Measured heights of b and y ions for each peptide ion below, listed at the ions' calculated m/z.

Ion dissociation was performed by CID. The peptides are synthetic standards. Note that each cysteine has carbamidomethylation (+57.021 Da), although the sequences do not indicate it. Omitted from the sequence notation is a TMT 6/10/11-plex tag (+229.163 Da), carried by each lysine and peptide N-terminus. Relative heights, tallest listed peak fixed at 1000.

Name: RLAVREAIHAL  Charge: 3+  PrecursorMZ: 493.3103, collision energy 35
203.139/154 = y2+
340.198/77 = y3+
386.271/38 = b1+
405.235/38 = y7++
413.285/115 = b5++
477.806/231 = b6++
513.325/115 = b7++
546.830/38 = y10++
569.867/346 = b8++
570.393/385 = b3+
638.396/1000 = b9++
673.915/231 = b10++

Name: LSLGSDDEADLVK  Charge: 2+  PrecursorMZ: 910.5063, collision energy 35
343.254/170 = b1+
376.276/450 = y1+
430.286/210 = b2+
475.344/150 = y2+
543.370/160 = b3+
588.428/1000 = y3+
600.392/130 = b4+
687.424/80 = b5+
703.455/150 = y4+
774.492/220 = y5+
802.451/610 = b6+
903.535/70 = y6+
917.478/370 = b7+
1018.562/480 = y7+
1046.520/180 = b8+
1117.557/100 = b9+
1133.589/80 = y8+
1220.621/70 = y9+
1232.584/910 = b10+
1277.642/300 = y10+
1345.668/180 = b11+
1390.726/100 = y11+
1444.737/250 = b12+
1477.758/240 = y12+

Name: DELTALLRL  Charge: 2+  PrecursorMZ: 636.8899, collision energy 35
288.203/40 = y2+
345.197/290 = b1+
400.274/40 = y7++
401.287/50 = y3+
474.240/340 = b2+
514.371/290 = y4+
571.343/1000 = b8++
585.408/110 = y5+
587.324/160 = b3+
686.456/220 = y6+
688.371/160 = b4+
759.409/610 = b5+
799.540/440 = y7+
872.493/760 = b6+
928.583/380 = y8+
985.577/290 = b7+

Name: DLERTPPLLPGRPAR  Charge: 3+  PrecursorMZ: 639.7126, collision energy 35
327.196/20 = y6++
343.209/10 = y3+
345.197/50 = b1+
372.216/60 = b4++
422.740/20 = b5++
458.281/20 = b2+
519.793/20 = b7++
537.333/40 = y10++
576.335/60 = b8++
587.856/1000 = y11++
653.384/40 = y6+
665.907/40 = y12++
709.914/30 = b11++
730.428/10 = y13++
743.425/10 = b4+
766.468/30 = y7+
786.970/40 = y14++
787.964/70 = b12++
836.491/10 = b13++
844.473/20 = b5+
872.009/50 = b14++
879.552/30 = y8+
1073.658/20 = y10+
1264.746/10 = b9+

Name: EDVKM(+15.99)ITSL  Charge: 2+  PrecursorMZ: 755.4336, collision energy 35
359.213/180 = b1+
465.787/290 = b4++
474.240/1000 = b2+
539.304/350 = b5++
573.308/150 = b3+
580.301/20 = y5+
595.846/650 = b6++
646.370/570 = b7++
689.886/590 = b8++
930.566/80 = b4+
937.559/100 = y6+
1036.627/500 = y7+
1077.601/20 = b5+
1151.654/110 = y8+
1190.686/20 = b6+
1291.733/120 = b7+

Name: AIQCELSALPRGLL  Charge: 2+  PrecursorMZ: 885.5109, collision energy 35
301.207/371 = b1+
302.207/48 = y3+
413.761/32 = y8++
414.291/436 = b2+
458.309/65 = y4+
542.350/387 = b3+
555.361/791 = y5+
668.445/323 = y6+
678.869/32 = y12++
702.381/355 = b4+
734.911/742 = b11++
739.482/371 = y7+
763.422/677 = b12++
819.964/1000 = b13++
826.515/532 = y8+
831.423/871 = b5+
939.599/597 = y9+
944.507/355 = b6+
1031.539/306 = b7+
1068.641/242 = y10+
1102.576/532 = b8+
1215.661/984 = b9+
1228.672/452 = y11+
1312.713/16 = b10+
1356.730/387 = y12+
1469.814/371 = y13+

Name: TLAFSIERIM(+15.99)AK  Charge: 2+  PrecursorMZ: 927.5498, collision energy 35
331.218/182 = b1+
376.276/500 = y1+
444.302/364 = b2+
447.313/318 = y2+
515.339/455 = b3+
574.337/45 = b8++
594.348/136 = y3+
596.850/91 = y8++
630.879/45 = b9++
662.407/500 = b4+
704.397/182 = b10++
705.902/91 = y10++
707.432/182 = y4+
739.916/182 = b11++
749.440/409 = b5+
762.445/136 = y11++
862.524/318 = b6+
863.533/909 = y5+
991.566/1000 = b7+
992.576/545 = y6+
1105.660/136 = y7+
1147.667/318 = b8+
1192.692/364 = y8+
1260.751/364 = b9+
1339.760/364 = y9+
1407.787/273 = b10+
1410.798/318 = y10+
1478.824/364 = b11+
1523.882/227 = y11+

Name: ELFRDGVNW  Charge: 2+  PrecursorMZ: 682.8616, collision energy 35
205.097/30 = y1+
319.140/40 = y2+
359.213/80 = b1+
373.683/10 = y6++
388.237/60 = b4++
445.750/270 = b5++
472.297/50 = b2+
474.261/50 = b6++
475.230/30 = y4+
523.795/110 = b7++
580.817/970 = b8++
590.257/1000 = y5+
619.365/50 = b3+
746.358/30 = y6+
775.466/20 = b4+
890.493/40 = b5+
893.426/40 = y7+
947.515/20 = b6+
1006.510/100 = y8+
1046.583/30 = b7+
1160.626/20 = b8+

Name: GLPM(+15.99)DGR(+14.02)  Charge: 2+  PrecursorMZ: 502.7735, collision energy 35
189.135/80 = y1+
246.156/1000 = y2+
287.192/30 = b1+
303.139/20 = y5++
361.183/20 = y3+
400.276/140 = b2+
497.328/30 = b3+
605.271/60 = y5+
644.364/30 = b4+
718.355/20 = y6+
759.391/800 = b5+
816.412/80 = b6+